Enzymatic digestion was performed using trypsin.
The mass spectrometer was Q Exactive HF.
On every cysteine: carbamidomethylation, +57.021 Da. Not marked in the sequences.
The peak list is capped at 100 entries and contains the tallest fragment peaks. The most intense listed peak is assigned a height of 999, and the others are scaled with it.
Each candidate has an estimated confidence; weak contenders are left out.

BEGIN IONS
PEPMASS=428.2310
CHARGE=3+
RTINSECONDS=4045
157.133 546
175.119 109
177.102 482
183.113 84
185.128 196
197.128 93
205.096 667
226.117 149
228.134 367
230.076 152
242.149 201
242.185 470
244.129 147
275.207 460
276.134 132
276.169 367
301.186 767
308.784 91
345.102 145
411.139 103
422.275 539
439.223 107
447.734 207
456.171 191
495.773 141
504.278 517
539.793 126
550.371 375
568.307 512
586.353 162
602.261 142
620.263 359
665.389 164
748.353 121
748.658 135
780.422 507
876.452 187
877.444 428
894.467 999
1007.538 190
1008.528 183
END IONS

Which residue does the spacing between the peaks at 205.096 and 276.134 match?
Gap: 71.038 | Match: alanine (A) | Residue mass: 71.037

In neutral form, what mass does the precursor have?
Neutral mass: 1281.671 Da; formula: (m/z − 1.00728) × 3.

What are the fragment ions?
157.133 int(AL-CO); 177.102 a2; 185.128 int(AL); 205.096 b2; 228.134 int(LN); 230.076 int(ND); 242.149 int(GAL); 244.129 int(DK); 275.207 y2; 276.134 b3; 276.169 int(KF); 345.102 int(NDD); 422.275 y3; 439.223 y7-NH3 2+; 447.734 y7 2+; 495.773 y8-NH3 2+; 504.278 y8 2+; 539.793 y9 2+; 550.371 y4; 568.307 y10 2+; 665.389 y5; 780.422 y6; 876.452 y7-H2O; 877.444 y7-NH3; 894.467 y7; 1007.538 y8

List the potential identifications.
FGALNDDKFKK
Reliability: 99%

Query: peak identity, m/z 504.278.
Peak at m/z 504.278, assigned y8 2+: the last 8 residues (LNDDKFKK), charge 2+.

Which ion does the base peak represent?
m/z 894.467 is y7: the last 7 residues (NDDKFKK), charge 1+.

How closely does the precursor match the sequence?
-0.4 ppm, based on a calculated m/z of 428.2312.